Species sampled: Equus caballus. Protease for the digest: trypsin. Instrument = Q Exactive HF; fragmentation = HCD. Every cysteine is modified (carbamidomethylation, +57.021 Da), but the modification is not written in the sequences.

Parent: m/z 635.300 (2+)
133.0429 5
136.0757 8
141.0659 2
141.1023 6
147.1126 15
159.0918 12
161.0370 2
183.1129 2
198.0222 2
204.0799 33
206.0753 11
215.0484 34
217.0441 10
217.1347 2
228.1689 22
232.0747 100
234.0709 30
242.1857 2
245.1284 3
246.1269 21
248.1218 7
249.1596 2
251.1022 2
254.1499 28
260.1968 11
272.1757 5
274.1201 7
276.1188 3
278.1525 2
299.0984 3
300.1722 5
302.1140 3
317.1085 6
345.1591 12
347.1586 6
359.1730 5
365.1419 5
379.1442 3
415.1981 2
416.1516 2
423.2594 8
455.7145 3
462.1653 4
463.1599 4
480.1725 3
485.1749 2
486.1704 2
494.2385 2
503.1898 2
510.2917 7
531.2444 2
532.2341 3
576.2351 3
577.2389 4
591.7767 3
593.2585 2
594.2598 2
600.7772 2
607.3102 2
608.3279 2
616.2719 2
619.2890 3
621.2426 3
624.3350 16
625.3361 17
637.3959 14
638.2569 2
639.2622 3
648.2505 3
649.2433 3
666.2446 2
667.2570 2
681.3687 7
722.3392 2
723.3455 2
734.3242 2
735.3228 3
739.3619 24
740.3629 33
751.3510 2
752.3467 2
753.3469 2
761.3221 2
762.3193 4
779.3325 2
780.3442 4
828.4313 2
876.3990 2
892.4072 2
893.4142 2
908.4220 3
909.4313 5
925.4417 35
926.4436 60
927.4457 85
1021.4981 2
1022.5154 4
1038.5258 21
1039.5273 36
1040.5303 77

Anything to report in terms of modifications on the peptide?
No, none.

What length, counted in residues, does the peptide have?
Length: 10 residues.

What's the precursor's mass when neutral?
Computed: 1268.585 Da. Method: (m/z − 1.00728) × 2.

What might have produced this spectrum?
ACLWDNSYLK
Match probability: 0.99
Alternatives: none close

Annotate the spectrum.
133.0429 is imm. C(cam); 136.0757 is imm. Y; 147.1126 is y1; 159.0918 is imm. W; 204.0799 is a2; 232.0747 is b2; 242.1857 is y2-H2O; 260.1968 is y2; 299.0984 is int. DNS-H2O; 317.1085 is int. DNS; 345.1591 is b3; 415.1981 is int. LWD; 423.2594 is y3; 480.1725 is int. DNSY; 503.1898 is int. WDNS; 510.2917 is y4; 607.3102 is y5-NH3; 624.3350 is y5; 722.3392 is y6-NH3; 739.3619 is y6; 908.4220 is y7-NH3; 925.4417 is y7; 1021.4981 is y8-NH3; 1038.5258 is y8